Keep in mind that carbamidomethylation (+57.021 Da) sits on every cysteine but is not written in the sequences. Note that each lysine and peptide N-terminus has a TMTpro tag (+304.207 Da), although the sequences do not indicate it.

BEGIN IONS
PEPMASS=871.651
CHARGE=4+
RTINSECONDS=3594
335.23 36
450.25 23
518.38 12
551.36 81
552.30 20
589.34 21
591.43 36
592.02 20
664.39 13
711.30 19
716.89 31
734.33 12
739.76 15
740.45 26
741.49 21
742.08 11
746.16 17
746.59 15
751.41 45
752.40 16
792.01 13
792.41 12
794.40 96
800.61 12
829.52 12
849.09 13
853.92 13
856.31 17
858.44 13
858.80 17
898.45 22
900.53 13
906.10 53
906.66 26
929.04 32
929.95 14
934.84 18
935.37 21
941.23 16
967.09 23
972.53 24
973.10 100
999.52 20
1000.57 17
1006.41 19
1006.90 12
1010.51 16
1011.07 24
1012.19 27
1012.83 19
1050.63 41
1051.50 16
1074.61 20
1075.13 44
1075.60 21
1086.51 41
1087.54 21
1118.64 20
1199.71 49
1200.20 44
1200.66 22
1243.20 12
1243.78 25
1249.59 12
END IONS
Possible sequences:
  NVACKN[+0.9840]GQTNCYQSYSTM[+15.9949]SITDCR - 90%
Modified residues: deamidation on N6 and oxidation on M18
Share of listed intensity explained: 36%
Protein match: Ribonuclease pancreatic (RNASE1, P61823)
Residues: 88-111
Order not fixed by the main ion series: N1-V2, C4-K5, N6-T9, C23-R24
Fragment matches: 335.23 [y(2)], 450.25 [y(3)], 518.38 [b(2)], 551.36 [y(4)], 552.30 [y(4) M+1], 589.34 [b(3)], 591.43 [b(5) 2+], 664.39 [y(5)], 751.41 [y(6)], 752.40 [y(6) M+1], 792.01 [b(9) 2+], 849.09 [b(10) 2+], 898.45 [y(7)], 929.04 [b(11) 2+], 999.52 [y(8)], 1010.51 [b(12) 2+], 1074.61 [b(13) 2+], 1086.51 [y(9)], 1087.54 [y(9) M+1], 1199.71 [b(15) 2+], 1243.20 [b(16) 2+], 1249.59 [y(10)]

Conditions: The sample material stems from Homo sapiens. Conditions of this sample: material: cultured cells; extract: OOPS interface (RNA-bound proteins); mixed conditions: mesothelioma patient-derived cell lines 7T, 8T, 13T and healthy primary control cells. enzyme=trypsin. The fragmentation method was CID, and the measurements were made on Orbitrap Fusion Lumos. Fragment masses are of low resolution, good to about 0.5 m/z.